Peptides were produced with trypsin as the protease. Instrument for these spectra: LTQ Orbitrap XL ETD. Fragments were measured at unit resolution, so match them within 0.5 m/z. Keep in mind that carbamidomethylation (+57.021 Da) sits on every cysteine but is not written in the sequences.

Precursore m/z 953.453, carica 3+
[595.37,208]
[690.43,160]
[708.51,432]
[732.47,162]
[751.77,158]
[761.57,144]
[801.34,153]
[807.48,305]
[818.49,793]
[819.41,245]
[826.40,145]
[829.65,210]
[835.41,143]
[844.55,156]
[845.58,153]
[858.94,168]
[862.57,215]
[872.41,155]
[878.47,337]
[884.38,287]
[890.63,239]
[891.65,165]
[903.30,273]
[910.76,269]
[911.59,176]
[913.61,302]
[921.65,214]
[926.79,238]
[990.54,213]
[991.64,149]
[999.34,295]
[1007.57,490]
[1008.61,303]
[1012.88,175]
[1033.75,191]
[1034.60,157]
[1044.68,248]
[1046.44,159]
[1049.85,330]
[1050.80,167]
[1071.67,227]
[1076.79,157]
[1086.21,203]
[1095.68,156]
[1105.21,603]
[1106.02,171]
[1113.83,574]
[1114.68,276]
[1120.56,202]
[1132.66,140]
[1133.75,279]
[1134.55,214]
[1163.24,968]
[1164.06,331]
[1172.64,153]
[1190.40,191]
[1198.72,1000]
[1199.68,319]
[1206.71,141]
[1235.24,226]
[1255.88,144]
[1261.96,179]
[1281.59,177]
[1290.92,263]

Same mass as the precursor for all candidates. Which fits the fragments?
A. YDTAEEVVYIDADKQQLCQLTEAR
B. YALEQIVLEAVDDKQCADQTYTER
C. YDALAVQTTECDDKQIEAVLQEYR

(C)
The number of matched b and y ions is 4 for A, 3 for B and 18 for C.

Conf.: 99%
Peak annotations: 595.37 (y4); 690.43 (y5-H2O); 708.51 (y5); 761.57 (b7); 807.48 (y6); 844.55 (b8-H2O); 862.57 (b8); 878.47 (y7); 926.79 (b16 2+); 999.34 (y16 2+); 1007.57 (y8); 1008.61 (y8 isotope); 1049.85 (y17 2+); 1113.83 (y18 2+); 1120.56 (y9); 1132.66 (b20 2+); 1163.24 (y19 2+); 1198.72 (y20 2+); 1290.92 (y22 2+)